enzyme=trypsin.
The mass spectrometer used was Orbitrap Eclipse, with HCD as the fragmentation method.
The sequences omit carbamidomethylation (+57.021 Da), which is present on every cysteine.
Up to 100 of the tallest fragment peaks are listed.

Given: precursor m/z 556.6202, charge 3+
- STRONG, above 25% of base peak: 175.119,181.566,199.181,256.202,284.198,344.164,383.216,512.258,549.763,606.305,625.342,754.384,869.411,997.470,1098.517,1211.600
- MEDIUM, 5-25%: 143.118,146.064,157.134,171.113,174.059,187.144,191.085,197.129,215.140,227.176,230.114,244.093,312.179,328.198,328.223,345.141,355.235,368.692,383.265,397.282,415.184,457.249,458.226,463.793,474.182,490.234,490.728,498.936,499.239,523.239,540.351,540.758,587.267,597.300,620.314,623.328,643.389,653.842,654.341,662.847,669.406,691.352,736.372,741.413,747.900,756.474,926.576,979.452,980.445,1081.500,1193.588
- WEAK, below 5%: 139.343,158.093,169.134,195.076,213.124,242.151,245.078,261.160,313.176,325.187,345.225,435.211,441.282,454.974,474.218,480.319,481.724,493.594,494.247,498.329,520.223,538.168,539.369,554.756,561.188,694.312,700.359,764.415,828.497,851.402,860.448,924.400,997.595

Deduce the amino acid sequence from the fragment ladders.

The uncharged mass of the precursor at m/z 556.6202 (3+) is 1666.839 Da.

Series: y; read from: C-terminus; start: water plus a proton (19.018):
y1 175.119: +156.101 = R
y2 312.179: +137.060 = H
y3 383.216: +71.037 = A
y4 512.258: +129.042 = E
y5 625.342: +113.084 = L/I
y6 754.384: +129.042 = E
y7 869.411: +115.027 = D
y8 997.470: +128.059 = Q
y9 1098.517: +101.047 = T
y10 1211.600: +113.083 = L/I
Intact peptide (MH+) less the final y ion: 456.25 = a gap that this step does not resolve

The b series is read from the N-terminus and starts from a proton (1.007):
b1 174.059: +173.052 = M with the terminal +42.01
b? 344.164: +170.105 = a gap, perhaps A + V, or G + L/I
b? 457.249: +113.085 = L/I

That gives (ac)-M(170.105 Da)LLTQDELEAHR; these steps do not settle the rest. Any L could be I.

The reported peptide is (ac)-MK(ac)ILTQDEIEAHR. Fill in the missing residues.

K(ac) weighs 170.106, for the gap of 170.105.
Whole peptide: calculated 1666.835 Da, measured 1666.839.

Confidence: very strong
Annotated peaks: 143.118 (immonium K(ac)), 146.064 (a1), 158.093 (y1-NH3), 174.059 (b1), 175.119 (y1), 187.144 (int LT-CO), 197.129 (int LT-H2O), 199.181 (int IL-CO), 215.140 (int LT), 227.176 (int IL), 230.114 (int TQ), 244.093 (int QD), 245.078 (int DE), 256.202 (int K(ac)I-CO), 284.198 (int K(ac)I), 312.179 (y2), 313.176 (y5²⁺), 328.223 (int ILT), 344.164 (b2), 345.141 (int TQD), 368.692 (y6-H2O²⁺), 383.216 (y3), 397.282 (int K(ac)IL), 435.211 (y7²⁺), 457.249 (b3), 458.226 (int LTQD), 474.182 (int TQDE), 490.234 (y8-H2O²⁺), 490.728 (y8-NH3²⁺), 494.247 (y4-H2O), 498.329 (int K(ac)ILT), 498.936 (y12³⁺), 499.239 (y8²⁺), 512.258 (y4), 540.758 (y9-H2O²⁺), 549.763 (y9²⁺), 597.300 (y10-H2O²⁺), 606.305 (y10²⁺), 625.342 (y5), 653.842 (y11-H2O²⁺), 654.341 (y11-H2O²⁺ iso1), 662.847 (y11²⁺), 736.372 (y6-H2O), 747.900 (y12²⁺), 754.384 (y6), 851.402 (y7-H2O), 869.411 (y7), 979.452 (y8-H2O), 980.445 (y8-NH3), 997.470 (y8), 1081.500 (y9-NH3), 1098.517 (y9), 1193.588 (y10-H2O), 1211.600 (y10)